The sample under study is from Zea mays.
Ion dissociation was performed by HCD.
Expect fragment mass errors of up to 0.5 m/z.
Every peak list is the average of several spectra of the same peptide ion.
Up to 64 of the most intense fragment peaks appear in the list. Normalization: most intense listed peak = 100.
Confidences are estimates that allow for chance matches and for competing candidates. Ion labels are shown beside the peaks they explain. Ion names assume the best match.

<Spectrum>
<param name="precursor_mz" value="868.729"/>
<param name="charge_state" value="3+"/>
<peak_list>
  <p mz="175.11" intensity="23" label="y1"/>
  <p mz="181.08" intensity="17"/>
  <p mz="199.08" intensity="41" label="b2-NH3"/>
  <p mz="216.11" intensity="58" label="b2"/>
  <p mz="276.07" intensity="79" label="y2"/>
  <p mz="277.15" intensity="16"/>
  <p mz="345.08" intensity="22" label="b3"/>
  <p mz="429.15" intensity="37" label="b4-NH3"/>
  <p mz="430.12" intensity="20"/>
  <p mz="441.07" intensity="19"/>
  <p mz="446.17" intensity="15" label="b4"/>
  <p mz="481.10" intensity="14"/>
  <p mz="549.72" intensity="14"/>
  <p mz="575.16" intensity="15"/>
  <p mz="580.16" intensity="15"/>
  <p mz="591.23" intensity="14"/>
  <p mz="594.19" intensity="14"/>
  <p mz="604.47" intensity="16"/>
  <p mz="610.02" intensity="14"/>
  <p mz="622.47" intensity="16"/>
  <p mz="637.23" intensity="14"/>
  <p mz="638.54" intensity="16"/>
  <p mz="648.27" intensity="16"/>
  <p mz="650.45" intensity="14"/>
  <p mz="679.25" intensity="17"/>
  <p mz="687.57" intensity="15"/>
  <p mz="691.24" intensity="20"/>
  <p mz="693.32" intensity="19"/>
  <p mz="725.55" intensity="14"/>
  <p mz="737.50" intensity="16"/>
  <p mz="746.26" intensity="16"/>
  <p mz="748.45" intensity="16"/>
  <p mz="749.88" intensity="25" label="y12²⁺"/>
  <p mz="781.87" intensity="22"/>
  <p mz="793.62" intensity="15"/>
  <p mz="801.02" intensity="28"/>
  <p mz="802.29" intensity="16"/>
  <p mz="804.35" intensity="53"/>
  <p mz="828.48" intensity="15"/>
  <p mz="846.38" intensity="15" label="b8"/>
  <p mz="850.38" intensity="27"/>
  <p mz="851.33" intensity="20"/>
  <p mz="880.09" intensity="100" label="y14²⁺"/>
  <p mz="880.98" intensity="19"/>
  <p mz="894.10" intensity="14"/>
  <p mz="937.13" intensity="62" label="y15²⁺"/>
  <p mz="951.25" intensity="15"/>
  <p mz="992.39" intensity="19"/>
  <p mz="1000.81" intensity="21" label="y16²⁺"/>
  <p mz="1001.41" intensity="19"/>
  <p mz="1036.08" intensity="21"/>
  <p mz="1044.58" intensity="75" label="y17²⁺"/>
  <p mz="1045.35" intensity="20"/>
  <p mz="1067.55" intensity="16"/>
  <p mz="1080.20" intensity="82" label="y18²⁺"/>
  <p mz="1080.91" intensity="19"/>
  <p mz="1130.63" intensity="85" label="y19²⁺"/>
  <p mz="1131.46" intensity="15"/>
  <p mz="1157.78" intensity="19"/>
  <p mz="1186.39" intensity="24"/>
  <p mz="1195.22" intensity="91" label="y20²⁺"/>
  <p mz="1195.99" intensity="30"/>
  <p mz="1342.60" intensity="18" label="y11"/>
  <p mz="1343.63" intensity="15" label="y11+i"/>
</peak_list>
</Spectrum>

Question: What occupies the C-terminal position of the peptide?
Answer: Residue: arginine (R).

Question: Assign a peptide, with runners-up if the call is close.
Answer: SQETASQNPYRPQQSYYQGDTR
P(correct): 0.99
Alternative assignments: none in contention

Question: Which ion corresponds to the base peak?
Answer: The peak at m/z 880.09 is the ion y14²⁺, which here means the last 14 residues (PYRPQQSYYQGDTR), charge 2+.

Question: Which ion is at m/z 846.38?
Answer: Ion b8 is the peak at m/z 846.38: the first 8 residues (SQETASQN), charge 1+.

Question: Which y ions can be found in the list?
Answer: y1, y2, y11, y12, y14, y15, y16, y17, y18, y19 and y20.

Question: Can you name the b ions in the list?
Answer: b2, b3, b4 and b8.